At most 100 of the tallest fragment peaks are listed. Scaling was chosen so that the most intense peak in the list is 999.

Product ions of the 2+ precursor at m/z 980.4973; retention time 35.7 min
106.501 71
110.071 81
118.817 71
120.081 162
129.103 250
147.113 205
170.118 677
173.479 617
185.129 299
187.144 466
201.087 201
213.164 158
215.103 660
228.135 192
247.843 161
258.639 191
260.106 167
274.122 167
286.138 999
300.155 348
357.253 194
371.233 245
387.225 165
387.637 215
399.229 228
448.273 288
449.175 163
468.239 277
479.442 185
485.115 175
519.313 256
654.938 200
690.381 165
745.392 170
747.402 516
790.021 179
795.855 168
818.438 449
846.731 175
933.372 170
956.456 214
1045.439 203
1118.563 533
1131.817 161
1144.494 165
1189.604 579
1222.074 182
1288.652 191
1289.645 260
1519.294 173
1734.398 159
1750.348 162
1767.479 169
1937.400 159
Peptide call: VDAILC(cam)VAGGWAGGNAK(hib)SK
Estimated probability: 90%
Runners-up: none
Modifications: carbamidomethylation on C6 and hydroxyisobutyrylation on K17
Calculated mass: 1958.9884 Da
Share of listed intensity explained: 44%
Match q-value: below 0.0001
From protein: Dihydropteridine reductase (Qdpr, Q8BVI4)
Protein's organism: Mus musculus
Residues whose order the peaks leave open: V1-D2, L5-C6, G9-W11, G14-N15, K17-S18
Ion assignments:
- y1-18, 129.103
- y1, 147.113
- b2, 215.103
- VAG internal, 228.135
- b3, 286.138
- DAI internal, 300.155
- b4, 399.229
- y3, 448.273
- y4, 519.313
- y6, 690.381
- y7, 747.402
- y8, 818.438
- y11, 1118.563
- y12, 1189.604
- y13, 1288.652
- y13 iso1, 1289.645

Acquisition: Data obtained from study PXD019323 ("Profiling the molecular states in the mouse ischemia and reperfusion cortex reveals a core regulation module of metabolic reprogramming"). Species sampled: Mus musculus. Digestion enzyme: trypsin. Mass spectrometer Q Exactive Plus, fragmentation HCD.